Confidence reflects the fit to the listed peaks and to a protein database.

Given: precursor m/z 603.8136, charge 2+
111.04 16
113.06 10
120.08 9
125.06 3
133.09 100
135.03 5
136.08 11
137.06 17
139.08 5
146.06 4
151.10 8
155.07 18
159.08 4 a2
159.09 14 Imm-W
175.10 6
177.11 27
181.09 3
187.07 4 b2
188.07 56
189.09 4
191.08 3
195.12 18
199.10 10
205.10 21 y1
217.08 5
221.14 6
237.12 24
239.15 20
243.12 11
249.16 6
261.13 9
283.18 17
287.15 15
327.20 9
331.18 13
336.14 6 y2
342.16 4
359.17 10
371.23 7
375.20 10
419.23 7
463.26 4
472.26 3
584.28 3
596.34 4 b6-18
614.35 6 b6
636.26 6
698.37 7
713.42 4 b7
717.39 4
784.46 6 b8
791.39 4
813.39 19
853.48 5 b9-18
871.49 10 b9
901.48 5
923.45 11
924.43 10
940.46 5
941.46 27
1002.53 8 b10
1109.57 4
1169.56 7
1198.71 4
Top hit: GEVSKIVASMW, probability 90%
Modified residues: none
Elemental formula: C54H87N13O16S
Error: +1.0 ppm
Matched intensity: 13%
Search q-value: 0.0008
Residues the ladder does not order: G1-E2, V3-I6

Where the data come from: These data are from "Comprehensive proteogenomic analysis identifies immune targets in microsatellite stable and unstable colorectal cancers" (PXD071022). Species sampled: Homo sapiens. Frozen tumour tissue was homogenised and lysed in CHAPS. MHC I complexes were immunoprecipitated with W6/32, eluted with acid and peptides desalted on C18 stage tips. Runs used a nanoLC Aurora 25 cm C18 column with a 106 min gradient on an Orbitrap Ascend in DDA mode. Sample conditions: material: primary tumor tissue (sigmoid colon); clinical group: colon adenocarcinoma; extract: HLA class I peptides (W6/32 immunoprecipitation). Measurement was carried out with no protease digestion. The measurements were made on Orbitrap Ascend.